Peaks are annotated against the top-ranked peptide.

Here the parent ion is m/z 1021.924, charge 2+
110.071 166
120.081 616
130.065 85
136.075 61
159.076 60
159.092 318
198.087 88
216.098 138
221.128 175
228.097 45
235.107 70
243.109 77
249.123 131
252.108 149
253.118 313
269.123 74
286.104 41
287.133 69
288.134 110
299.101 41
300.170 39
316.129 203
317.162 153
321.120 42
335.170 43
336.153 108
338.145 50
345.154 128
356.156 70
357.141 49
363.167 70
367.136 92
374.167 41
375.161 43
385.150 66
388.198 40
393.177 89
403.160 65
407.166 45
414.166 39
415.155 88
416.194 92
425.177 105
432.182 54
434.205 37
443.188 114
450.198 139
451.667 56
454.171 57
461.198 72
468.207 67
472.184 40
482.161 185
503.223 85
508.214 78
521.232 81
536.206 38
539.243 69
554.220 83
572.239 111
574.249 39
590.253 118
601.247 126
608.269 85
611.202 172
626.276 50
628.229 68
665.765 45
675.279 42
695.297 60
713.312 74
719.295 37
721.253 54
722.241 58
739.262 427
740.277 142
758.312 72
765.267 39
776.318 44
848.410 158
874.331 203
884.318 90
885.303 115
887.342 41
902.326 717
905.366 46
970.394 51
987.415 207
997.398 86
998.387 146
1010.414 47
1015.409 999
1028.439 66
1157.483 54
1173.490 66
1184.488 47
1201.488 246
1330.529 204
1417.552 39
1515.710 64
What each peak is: imm. H at 110.07, imm. F at 120.08, imm. Y at 136.08, internal SA at 159.08, imm. W at 159.09, internal SAG-18 at 198.09, internal SAG at 216.10, internal TF-28 at 221.13, y2-18 at 235.11, internal TF at 249.12, b2 at 252.11, y2 at 253.12, internal AGGT at 287.13, internal WE-28 at 288.13, internal IW at 300.17, internal WE at 316.13, y3-18 at 336.15, internal GGTF at 363.17, b3 at 367.14, internal WES-18 at 385.15, y4-18 at 393.18, internal WES at 403.16, y5-18 at 450.20, y5 at 468.21, b4 at 482.16, y6-18 at 521.23, y6 at 539.24, b9(2+) at 601.25, y7-18 at 608.27, b5 at 611.20, y7 at 626.28, b10(2+) at 665.77, y8-18 at 695.30, y8 at 713.31, b6-18 at 721.25, b6-17 at 722.24, b6 at 739.26, a7 at 874.33, b7-18 at 884.32, b7-17 at 885.30, b16-17(2+) at 887.34, b7 at 902.33, a8 at 987.42, b8-18 at 997.40, b8-17 at 998.39, y10-18 at 1010.41, b8 at 1015.41, y10 at 1028.44, a9 at 1173.49, b9 at 1201.49, b10 at 1330.53, b11 at 1417.55
Possible sequences:
#1 HNDDEQYIWESSAGGTFS 99%
Mods: none | Molecular formula: C88H119N23O34 | Monoisotopic mass: 2041.8290 Da | Share of listed intensity explained: 72% | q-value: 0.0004 | Cleavage: one end was not made by the enzyme | Order taken from the database: H1-N2, G14-T16, F17-S18

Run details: enzyme=trypsin. How were the spectra acquired? On Q Exactive, using HCD.